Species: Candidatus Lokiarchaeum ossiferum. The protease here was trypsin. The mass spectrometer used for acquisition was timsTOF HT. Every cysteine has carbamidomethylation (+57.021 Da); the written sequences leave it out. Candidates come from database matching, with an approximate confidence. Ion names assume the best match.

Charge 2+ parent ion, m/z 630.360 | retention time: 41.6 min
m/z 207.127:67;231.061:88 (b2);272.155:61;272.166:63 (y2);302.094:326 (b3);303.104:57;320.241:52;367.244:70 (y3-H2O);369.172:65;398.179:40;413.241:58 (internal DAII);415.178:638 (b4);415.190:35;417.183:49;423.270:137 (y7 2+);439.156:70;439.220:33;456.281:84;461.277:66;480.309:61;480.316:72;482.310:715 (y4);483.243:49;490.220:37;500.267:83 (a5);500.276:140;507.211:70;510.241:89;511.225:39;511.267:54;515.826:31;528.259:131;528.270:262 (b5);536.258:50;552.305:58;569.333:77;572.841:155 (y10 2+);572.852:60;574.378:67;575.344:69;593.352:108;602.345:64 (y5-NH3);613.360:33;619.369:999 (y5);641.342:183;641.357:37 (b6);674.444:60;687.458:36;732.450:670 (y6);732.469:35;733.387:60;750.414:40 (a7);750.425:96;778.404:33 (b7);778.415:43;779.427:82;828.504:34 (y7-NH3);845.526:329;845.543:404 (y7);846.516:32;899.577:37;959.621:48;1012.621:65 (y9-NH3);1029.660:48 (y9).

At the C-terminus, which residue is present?
It is arginine (R).

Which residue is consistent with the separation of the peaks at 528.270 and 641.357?
With a residue mass of 113.084, leucine or isoleucine (L/I) matches the gap of 113.087.

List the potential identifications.
DDAIILHPLPR
Certainty: very strong

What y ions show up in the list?
y2, y4, y5, y6, y7, y9 and y10.

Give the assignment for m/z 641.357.
The identity of the m/z 641.357 peak is b6: the first 6 residues (DDAIIL), charge 1+.

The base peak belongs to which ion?
The signal at m/z 619.369 is annotated y5: the last 5 residues (HPLPR), charge 1+.